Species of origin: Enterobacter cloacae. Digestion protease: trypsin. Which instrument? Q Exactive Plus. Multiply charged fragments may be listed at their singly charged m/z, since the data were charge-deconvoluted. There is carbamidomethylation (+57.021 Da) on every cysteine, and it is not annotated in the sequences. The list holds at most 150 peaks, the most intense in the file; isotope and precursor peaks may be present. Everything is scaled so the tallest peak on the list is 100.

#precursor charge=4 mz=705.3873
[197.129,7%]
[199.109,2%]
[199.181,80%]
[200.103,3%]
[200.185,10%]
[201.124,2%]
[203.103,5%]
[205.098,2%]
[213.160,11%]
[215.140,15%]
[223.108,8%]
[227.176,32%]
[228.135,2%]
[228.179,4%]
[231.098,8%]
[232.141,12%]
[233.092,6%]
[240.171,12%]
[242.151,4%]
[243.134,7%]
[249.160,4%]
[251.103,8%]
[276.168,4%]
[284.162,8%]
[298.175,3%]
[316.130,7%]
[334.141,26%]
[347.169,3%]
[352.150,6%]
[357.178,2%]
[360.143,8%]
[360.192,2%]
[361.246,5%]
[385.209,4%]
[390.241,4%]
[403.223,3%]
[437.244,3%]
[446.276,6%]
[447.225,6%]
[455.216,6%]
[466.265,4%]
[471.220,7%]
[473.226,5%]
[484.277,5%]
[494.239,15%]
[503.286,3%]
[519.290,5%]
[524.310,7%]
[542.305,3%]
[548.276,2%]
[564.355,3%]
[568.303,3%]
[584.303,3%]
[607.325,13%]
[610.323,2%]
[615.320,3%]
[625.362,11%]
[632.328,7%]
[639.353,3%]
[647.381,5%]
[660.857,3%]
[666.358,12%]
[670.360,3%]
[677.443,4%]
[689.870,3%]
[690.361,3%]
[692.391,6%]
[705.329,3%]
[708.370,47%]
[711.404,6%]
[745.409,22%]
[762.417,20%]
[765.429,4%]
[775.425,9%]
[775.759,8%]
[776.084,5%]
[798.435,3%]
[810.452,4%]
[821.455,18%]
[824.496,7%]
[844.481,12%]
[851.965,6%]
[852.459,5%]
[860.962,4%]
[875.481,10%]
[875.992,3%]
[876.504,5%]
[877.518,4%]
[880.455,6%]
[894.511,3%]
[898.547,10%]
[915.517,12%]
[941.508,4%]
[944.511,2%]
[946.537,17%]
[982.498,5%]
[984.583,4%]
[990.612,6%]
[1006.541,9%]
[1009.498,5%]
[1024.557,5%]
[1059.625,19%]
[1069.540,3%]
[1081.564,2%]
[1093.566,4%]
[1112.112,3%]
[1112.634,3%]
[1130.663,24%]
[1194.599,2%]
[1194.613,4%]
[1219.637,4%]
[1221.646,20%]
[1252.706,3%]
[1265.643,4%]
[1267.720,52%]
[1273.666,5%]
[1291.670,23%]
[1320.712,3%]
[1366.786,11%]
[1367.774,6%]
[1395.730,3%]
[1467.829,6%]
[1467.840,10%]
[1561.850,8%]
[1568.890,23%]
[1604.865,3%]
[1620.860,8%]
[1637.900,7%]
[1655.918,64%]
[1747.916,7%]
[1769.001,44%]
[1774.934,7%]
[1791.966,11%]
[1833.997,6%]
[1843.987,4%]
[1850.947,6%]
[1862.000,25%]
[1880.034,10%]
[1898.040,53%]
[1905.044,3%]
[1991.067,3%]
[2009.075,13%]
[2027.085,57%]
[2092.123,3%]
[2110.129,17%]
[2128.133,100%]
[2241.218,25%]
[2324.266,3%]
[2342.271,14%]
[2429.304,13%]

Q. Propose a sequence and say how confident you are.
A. LIYSTLTEELSTTVHALALHTYTIK
How sure: firm
Other possibilities: none close

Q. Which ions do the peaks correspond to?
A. internal TL-H2O (197.129), a2 (199.181), a2 M+1 (200.185), internal LS (201.124), internal TT (203.103), internal TL (215.140), internal YS-CO (223.108), b2 (227.176), b2 M+1 (228.179), internal TE (231.098), internal YS-H2O (233.092), internal EL (243.134), internal YS (251.103), internal YST-H2O (334.141), internal YST (352.150), internal TEE (360.143), y3 (361.246), b3 (390.241), internal STLT (403.223), internal LTEE (473.226), y4 (524.310), y5 (625.362), y6 (762.417), b16²⁺ (880.455), y8 (946.537), y9 (1059.625), y20-H2O²⁺ (1112.112), y10 (1130.663), y11 (1267.720), y12 (1366.786), y13 (1467.829), y14 (1568.890), y15-H2O (1637.900), y15 (1655.918), y16 (1769.001), y17-H2O (1880.034), y17 (1898.040), y18-H2O (2009.075), y18 (2027.085), y19-H2O (2110.129), y19 (2128.133), y20 (2241.218), y21-H2O (2324.266), y21 (2342.271), y22 (2429.304)